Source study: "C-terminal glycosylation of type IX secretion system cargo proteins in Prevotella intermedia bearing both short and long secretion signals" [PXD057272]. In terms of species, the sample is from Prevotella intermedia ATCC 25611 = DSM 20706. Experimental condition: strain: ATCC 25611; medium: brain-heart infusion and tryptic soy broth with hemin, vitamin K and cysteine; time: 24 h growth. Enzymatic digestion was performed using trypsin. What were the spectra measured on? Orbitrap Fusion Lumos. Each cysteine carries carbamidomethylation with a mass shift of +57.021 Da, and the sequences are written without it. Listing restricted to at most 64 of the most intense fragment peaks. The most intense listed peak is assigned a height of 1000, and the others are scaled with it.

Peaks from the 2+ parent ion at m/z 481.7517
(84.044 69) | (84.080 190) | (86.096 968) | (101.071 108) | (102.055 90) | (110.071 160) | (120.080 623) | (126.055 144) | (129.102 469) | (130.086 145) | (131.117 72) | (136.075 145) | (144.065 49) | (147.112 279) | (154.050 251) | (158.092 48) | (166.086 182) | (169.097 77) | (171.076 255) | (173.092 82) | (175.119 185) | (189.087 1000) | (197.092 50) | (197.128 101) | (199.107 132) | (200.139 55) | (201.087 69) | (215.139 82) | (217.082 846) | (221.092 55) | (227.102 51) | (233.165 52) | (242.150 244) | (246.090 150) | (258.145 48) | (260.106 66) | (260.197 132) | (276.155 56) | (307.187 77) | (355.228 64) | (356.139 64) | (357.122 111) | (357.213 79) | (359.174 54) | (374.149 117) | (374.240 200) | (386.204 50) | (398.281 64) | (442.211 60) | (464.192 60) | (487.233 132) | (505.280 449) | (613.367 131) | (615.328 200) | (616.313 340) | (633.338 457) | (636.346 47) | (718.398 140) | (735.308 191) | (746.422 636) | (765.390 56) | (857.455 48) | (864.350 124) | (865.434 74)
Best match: SEIQMNIK
How sure: very high
Formula: C40H71N11O14S
Calculated mass: 961.4903 Da
Share of listed intensity explained: 62%
Backbone bonds with an ion: 6 of 7
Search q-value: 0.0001
Taxon: Prevotella intermedia
Observed mass: 961.489 Da
Marked peaks:
  147.112 y1
  260.197 y2
  374.240 y3
  505.280 y4
  633.338 y5
  746.422 y6
  217.082 b2
  129.102 y1-H2O
  130.086 y1-NH3
  357.213 y3-NH3
  616.313 y5-NH3
  857.455 y7-H2O
  189.087 a2
  242.150 int(IQ)
  246.090 int(MN)
  260.106 int(QM)
  359.174 int(MNI)
  374.149 int(QMN)
  487.233 int(IQMN)
  84.044 E-H2O immonium
  84.080 K-NH3 immonium
  86.096 L/I immonium
  101.071 Q immonium
  102.055 E immonium